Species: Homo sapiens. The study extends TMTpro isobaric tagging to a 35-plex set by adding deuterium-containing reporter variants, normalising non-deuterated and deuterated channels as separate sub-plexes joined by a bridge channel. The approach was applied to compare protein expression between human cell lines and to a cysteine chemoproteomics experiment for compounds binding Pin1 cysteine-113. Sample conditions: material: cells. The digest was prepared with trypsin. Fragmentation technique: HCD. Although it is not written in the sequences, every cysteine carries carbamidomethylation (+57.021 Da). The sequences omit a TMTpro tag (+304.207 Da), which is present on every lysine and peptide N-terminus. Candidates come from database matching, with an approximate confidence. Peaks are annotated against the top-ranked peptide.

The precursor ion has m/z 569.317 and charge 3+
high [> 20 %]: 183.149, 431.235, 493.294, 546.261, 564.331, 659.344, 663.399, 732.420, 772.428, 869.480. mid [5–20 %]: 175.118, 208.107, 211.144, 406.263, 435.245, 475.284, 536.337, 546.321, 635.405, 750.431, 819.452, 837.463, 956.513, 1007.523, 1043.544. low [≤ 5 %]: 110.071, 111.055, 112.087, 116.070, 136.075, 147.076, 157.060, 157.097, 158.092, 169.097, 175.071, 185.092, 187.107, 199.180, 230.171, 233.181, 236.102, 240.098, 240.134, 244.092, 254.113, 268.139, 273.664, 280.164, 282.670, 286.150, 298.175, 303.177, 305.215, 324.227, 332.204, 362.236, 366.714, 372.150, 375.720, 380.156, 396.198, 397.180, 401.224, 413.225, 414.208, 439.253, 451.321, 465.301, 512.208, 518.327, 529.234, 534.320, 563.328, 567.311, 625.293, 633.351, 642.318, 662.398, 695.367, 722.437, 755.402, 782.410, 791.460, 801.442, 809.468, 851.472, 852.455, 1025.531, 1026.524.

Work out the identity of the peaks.
564.331: b3
869.480: y7
659.344: y5
431.235: y3
772.428: y6
663.399: b4
546.261: y4
183.149: internal PL-CO
493.294: b2
732.420: b5-H2O
536.337: a3
819.452: b6-H2O
175.118: y1
211.144: internal PL
1043.544: y9
475.284: b2-H2O
750.431: b5
546.321: b3-H2O
956.513: y8
435.245: y7 2+
406.263: b1
837.463: b6
635.405: a4
169.097: internal VS-H2O
852.455: y7-NH3
157.060: internal SS-H2O
414.208: y3-NH3
157.097: internal SP-CO
286.150: y2-NH3
439.253: internal PLLD
303.177: y2
642.318: y5-NH3
185.092: internal SP
809.468: a6
529.234: y4-NH3
158.092: y1-NH3
305.215: intact tag
147.076: internal SS-CO
413.225: y3-H2O
298.175: internal SPL
187.107: internal VS
324.227: internal PLL
755.402: y6-NH3
722.437: a5
244.092: internal DQ
465.301: a2
280.164: internal SPL-H2O
175.071: internal SS
851.472: y7-H2O
1026.524: y9-NH3
567.311: internal PLLDQ
1025.531: y9-H2O
112.087: imm R-NH3
695.367: internal PLLDQQ
372.150: internal DQQ

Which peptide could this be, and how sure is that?
#1 TSAVSSPLLDQQR	0.99

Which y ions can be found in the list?
y1, y2, y3, y4, y5, y6, y7, y8 and y9.

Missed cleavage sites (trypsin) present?
No missed cleavages.

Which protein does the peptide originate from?
Zinc finger CCCH domain-containing protein 13 (ZC3H13, Q5T200), residues 237 to 249.